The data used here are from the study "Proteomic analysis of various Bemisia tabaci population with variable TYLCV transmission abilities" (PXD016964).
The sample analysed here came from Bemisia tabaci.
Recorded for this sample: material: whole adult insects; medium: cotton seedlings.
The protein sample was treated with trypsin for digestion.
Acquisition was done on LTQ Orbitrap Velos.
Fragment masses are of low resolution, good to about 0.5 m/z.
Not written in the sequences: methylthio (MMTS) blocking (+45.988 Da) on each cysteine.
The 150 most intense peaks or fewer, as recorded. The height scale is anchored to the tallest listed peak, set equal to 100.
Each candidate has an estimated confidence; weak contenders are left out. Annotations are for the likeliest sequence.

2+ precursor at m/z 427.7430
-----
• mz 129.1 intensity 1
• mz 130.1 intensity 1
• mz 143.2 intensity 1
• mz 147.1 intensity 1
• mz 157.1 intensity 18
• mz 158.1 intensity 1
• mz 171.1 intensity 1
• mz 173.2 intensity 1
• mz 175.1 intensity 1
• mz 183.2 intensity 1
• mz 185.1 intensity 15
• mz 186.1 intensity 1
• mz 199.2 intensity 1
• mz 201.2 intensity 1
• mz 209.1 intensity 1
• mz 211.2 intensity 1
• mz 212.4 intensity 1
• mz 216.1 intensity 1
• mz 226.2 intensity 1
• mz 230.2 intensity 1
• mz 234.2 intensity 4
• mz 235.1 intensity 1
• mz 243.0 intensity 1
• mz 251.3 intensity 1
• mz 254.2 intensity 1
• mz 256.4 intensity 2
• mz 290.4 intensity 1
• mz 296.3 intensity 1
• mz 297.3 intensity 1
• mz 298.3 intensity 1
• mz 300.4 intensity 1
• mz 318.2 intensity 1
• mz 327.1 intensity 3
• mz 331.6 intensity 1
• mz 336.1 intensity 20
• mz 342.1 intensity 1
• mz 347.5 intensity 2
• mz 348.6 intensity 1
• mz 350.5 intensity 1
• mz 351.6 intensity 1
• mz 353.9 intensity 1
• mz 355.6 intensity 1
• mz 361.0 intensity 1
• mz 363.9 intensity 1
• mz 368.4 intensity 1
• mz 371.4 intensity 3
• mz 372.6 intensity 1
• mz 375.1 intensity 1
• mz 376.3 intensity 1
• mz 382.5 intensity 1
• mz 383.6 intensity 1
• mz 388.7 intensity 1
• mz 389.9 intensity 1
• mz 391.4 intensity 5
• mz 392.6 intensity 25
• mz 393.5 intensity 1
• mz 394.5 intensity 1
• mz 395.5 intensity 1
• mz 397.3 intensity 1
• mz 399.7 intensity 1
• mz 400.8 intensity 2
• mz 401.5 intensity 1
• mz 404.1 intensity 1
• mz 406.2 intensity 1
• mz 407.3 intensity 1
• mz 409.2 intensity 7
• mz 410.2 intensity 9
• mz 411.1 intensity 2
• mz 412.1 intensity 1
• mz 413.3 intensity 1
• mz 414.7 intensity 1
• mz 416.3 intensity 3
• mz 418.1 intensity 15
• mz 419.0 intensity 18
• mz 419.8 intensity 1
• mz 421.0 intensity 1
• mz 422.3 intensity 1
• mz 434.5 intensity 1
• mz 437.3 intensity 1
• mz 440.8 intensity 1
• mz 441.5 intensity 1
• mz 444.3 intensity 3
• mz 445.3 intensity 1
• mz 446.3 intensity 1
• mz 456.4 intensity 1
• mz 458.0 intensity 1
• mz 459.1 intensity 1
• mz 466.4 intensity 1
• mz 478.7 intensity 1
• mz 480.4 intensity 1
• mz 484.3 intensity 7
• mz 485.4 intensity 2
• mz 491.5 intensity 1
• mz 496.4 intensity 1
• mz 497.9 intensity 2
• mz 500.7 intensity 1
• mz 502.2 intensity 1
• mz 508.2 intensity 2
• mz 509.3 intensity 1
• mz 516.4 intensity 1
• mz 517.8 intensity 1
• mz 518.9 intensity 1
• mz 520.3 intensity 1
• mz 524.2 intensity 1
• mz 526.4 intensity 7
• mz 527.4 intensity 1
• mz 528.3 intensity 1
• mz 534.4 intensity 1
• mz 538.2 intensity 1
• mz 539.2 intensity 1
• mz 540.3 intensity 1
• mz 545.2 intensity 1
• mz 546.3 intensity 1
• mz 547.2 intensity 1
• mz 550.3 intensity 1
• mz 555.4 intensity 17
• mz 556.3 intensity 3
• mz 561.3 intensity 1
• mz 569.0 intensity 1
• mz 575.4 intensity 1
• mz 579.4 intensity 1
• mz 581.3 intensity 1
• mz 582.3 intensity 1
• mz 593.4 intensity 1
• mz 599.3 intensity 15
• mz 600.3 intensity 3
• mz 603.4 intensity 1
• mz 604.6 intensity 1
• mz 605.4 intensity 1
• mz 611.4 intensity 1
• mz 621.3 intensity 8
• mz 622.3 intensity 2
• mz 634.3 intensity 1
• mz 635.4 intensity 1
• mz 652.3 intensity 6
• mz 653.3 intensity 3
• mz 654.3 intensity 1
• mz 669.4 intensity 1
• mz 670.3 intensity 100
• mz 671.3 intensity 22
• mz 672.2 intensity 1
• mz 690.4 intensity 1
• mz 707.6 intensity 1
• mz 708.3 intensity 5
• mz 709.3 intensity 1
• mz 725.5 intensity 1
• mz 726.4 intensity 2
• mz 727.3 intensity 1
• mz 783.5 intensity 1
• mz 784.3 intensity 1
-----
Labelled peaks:
234.2 → y2
484.3 → y4
599.3 → y5
670.3 → y6
336.1 → y6++
392.6 → y7++
185.1 → b2
508.2 → b5
621.3 → b6
708.3 → b7
652.3 → y6-H2O
157.1 → a2
419.0 → precursor-H2O++
485.4 → y4 isotope
509.3 → b5 isotope
600.3 → y5 isotope
622.3 → b6 isotope
671.3 → y6 isotope
709.3 → b7 isotope
Shortlist:
#1 ALADHLSK: 0.90
Theoretical neutral mass: 853.4658 Da; Mass error: +6.6 ppm; Share of listed intensity explained: 64%; Bonds covered: 7 of 7; Neutral mass: 853.471 Da; Residues whose order the peaks leave open: none